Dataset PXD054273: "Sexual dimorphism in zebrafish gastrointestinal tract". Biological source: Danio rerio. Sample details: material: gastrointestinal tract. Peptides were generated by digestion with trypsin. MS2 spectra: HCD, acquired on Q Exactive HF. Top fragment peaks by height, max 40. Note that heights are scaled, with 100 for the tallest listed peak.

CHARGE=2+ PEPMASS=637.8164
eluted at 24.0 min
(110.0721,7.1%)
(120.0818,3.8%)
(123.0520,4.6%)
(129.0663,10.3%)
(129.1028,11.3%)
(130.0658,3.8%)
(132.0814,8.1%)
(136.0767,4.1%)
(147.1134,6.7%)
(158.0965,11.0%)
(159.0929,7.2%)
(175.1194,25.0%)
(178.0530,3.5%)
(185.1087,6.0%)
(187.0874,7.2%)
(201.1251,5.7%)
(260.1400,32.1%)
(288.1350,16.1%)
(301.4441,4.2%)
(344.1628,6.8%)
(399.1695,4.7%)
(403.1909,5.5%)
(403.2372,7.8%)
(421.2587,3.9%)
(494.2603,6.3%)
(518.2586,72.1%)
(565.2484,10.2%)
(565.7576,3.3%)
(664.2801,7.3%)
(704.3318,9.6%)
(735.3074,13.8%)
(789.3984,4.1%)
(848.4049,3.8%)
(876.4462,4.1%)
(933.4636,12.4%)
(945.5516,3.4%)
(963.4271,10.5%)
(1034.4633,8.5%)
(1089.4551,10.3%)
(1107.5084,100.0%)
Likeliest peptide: VNQGSSNNWLR
How sure: 90%
Modifications: none
Formula: C53H83N19O18
Calculated mass: 1273.6163 Da
Precursor error: +1.5 ppm
Matched intensity: 11%
Backbone bonds with an ion: 4 of 10
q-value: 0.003
Observed mass: 1273.618 Da
Ion assignments: immonium W (159.0929), y1 (175.1194), y6 (789.3984), y7 (876.4462), y8 (933.4636)